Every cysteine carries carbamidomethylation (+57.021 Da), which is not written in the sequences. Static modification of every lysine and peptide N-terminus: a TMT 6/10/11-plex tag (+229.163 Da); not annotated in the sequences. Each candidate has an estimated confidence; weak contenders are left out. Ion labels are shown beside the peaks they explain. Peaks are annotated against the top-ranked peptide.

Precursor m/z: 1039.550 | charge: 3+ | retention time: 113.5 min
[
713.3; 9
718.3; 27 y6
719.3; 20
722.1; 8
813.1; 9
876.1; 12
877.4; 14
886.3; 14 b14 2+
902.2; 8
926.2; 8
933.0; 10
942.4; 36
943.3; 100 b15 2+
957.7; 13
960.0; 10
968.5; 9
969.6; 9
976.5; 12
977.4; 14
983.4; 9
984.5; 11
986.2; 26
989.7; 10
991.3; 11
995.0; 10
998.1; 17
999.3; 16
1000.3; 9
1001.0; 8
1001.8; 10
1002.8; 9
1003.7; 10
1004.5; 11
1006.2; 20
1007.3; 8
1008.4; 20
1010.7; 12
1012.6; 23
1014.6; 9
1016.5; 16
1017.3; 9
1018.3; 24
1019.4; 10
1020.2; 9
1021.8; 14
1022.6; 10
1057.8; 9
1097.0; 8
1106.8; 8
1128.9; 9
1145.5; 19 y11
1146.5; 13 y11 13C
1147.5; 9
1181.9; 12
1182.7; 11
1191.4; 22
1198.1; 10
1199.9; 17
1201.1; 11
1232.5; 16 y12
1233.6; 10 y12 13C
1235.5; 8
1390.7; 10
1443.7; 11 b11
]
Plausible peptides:
- AEVVDQQDN[Deamidated]TLSLQLSTPASAPIGLYR	0.25
- AEVVDQQ[Deamidated]DNTLSLQLSTPASAPIGLYR	0.05
- AEVVDQ[Deamidated]QDNTLSLQLSTPASAPIGLYR	0.05
Neutral mass: 3115.628 Da

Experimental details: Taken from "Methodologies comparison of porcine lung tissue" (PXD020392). Organism of origin: Sus scrofa domesticus. Conditions of this sample: material: lung tissue; tmt mix: control and hydrogen sulfide inhalation lung samples; fraction: fraction 4. Peptides were produced with trypsin as the protease. Instrument: Orbitrap Fusion Lumos (fragmentation by CID). Fragments were measured at unit resolution, so match them within 0.5 m/z.